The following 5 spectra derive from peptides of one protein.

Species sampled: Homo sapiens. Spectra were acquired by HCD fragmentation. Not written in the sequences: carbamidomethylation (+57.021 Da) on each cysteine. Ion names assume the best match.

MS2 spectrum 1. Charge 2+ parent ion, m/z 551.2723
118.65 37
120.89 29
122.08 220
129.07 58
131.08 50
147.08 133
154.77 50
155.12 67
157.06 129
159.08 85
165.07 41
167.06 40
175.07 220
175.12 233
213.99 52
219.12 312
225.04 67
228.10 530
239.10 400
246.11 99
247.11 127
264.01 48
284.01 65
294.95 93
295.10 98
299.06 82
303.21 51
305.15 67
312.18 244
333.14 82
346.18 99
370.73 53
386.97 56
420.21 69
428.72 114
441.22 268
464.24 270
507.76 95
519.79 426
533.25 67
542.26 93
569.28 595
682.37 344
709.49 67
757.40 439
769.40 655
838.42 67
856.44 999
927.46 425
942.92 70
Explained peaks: 175.12 y1, 312.18 y2, 441.22 y3, 569.28 y4, 682.37 y5, 769.40 y6, 856.44 y7, 428.72 y7++, 927.46 y8, 464.24 y8++, 507.76 y9++, 175.07 b2, 246.11 b3, 333.14 b4, 533.25 b6, 838.42 y7-H2O, 420.21 y7-NH3++, 157.06 b2-H2O, 228.10 b3-H2O, 147.08 a2, 305.15 a4, 542.26 p-H2O++, 131.08 int SA-CO, 159.08 int SA
Possible peptides:
1. SSASSLQEHR (confident)

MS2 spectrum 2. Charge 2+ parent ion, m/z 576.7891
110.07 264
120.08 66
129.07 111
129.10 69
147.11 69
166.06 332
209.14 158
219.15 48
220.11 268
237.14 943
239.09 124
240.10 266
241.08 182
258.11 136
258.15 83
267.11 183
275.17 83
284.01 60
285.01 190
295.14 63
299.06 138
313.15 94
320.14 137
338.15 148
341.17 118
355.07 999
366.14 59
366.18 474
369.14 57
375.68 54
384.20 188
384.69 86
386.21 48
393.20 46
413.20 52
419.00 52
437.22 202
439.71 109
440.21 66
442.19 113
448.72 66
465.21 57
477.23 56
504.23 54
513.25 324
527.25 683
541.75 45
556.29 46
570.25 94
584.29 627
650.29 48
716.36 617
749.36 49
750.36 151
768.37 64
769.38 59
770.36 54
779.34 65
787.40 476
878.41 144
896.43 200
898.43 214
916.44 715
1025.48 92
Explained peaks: 147.11 y1, 275.17 y2, 716.36 y6, 787.40 y7, 916.44 y8, 527.25 y9++, 237.14 b2, 366.18 b3, 437.22 b4, 749.36 b7, 878.41 b8, 129.10 y1-H2O, 258.15 y2-NH3, 386.21 y3-H2O, 769.38 y7-H2O, 898.43 y8-H2O, 209.14 a2, 240.10 int QE-H2O, 258.11 int QE, 267.11 int HE, 295.14 int PSQ-H2O, 313.15 int PSQ, 320.14 int HEA-H2O, 338.15 int HEA, 442.19 int PSQE, 570.25 int PSQEQ, 110.07 immonium H
Possible peptides:
1. VHEAPSQEQK (confident)

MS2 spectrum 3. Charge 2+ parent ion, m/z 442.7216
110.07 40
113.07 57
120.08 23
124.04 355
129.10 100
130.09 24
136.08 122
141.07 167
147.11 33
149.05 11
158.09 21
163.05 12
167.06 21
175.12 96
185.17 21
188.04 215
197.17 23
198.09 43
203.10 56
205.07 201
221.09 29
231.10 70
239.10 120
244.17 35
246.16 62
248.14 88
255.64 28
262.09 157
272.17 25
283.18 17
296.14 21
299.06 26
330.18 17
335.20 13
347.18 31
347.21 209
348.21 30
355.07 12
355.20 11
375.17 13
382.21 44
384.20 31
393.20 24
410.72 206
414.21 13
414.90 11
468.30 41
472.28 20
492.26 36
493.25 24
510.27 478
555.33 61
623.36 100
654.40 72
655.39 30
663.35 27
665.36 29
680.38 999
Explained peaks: 175.12 y1, 246.16 y2, 347.21 y3, 510.27 y4, 255.64 y4++, 623.36 y5, 680.38 y6, 414.21 y7++, 205.07 b2, 262.09 b3, 375.17 b4, 158.09 y1-NH3, 330.18 y3-NH3, 492.26 y4-H2O, 663.35 y6-NH3, 382.21 y7-CH4SO++, 141.07 b2-CH4SO, 198.09 b3-CH4SO, 347.18 a4, 410.72 p-CH4SO++, 136.08 immonium Y
Possible peptides:
1. GM[Oxidation]GLYTAR (confident)

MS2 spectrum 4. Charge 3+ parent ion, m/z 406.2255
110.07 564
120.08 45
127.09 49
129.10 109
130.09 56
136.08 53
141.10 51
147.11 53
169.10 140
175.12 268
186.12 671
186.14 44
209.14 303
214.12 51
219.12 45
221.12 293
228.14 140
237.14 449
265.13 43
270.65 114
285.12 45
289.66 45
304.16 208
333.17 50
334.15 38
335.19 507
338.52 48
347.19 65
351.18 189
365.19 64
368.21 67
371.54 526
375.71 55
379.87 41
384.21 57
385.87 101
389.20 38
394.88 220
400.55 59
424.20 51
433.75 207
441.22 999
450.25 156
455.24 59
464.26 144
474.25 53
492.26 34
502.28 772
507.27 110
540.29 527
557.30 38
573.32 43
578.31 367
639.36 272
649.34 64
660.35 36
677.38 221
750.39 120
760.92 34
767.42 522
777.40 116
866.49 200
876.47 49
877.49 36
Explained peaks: 175.12 y1, 304.16 y2, 441.22 y3, 221.12 y3++, 540.29 y4, 270.65 y4++, 639.36 y5, 767.42 y6, 384.21 y6++, 866.49 y7, 433.75 y7++, 502.28 y8++, 335.19 y8+++, 368.21 y9+++, 214.12 b2, 351.18 b3, 450.25 b4, 578.31 b5, 289.66 b5++, 677.38 b6, 750.39 y6-NH3, 333.17 b3-H2O, 334.15 b3-NH3, 660.35 b6-NH3, 186.12 a2, 400.55 p-NH3+++, 209.14 int VH-CO, 228.14 int VQ, 237.14 int VH, 365.19 int HVQ, 464.26 int VHVQ, 110.07 immonium H
Possible peptides:
1. NVHVQVVHER (confident)

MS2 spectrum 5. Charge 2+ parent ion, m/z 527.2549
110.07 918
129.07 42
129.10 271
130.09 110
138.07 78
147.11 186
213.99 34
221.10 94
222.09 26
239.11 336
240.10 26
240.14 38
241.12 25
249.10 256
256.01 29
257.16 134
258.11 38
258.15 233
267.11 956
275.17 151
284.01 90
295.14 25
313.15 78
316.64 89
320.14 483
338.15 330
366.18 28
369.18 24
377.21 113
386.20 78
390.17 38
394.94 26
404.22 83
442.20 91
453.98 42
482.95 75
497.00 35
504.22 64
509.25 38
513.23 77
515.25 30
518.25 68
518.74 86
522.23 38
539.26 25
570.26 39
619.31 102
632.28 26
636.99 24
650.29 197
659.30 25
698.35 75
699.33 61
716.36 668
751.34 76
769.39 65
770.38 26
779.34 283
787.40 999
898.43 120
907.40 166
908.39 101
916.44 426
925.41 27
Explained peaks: 147.11 y1, 275.17 y2, 404.22 y3, 619.31 y5, 716.36 y6, 787.40 y7, 916.44 y8, 267.11 b2, 338.15 b3, 522.23 b5, 650.29 b6, 779.34 b7, 390.17 b7++, 907.40 b8, 129.10 y1-H2O, 130.09 y1-NH3, 257.16 y2-H2O, 258.15 y2-NH3, 386.20 y3-H2O, 515.25 y4-NH3, 698.35 y6-H2O, 699.33 y6-NH3, 769.39 y7-H2O, 770.38 y7-NH3, 898.43 y8-H2O, 249.10 b2-H2O, 320.14 b3-H2O, 504.22 b5-H2O, 632.28 b6-H2O, 316.64 b6-H2O++, 239.11 a2, 518.25 p-H2O++, 518.74 p-NH3++, 240.10 int QE-H2O, 258.11 int QE, 295.14 int PSQ-H2O, 313.15 int PSQ, 442.20 int PSQE, 570.26 int PSQEQ, 110.07 immonium H
Possible peptides:
1. HEAPSQEQK (confident)

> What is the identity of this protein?
PR domain zinc finger protein 5 (PRDM5, Q9NQX1).

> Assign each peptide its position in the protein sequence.
GMGLYTAR (20-27), VHEAPSQEQK (85-94), HEAPSQEQK (86-94), SSASSLQEHR (305-314), NVHVQVVHER (448-457).

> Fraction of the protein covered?
Residue count: 38 covered of 630 total (6%).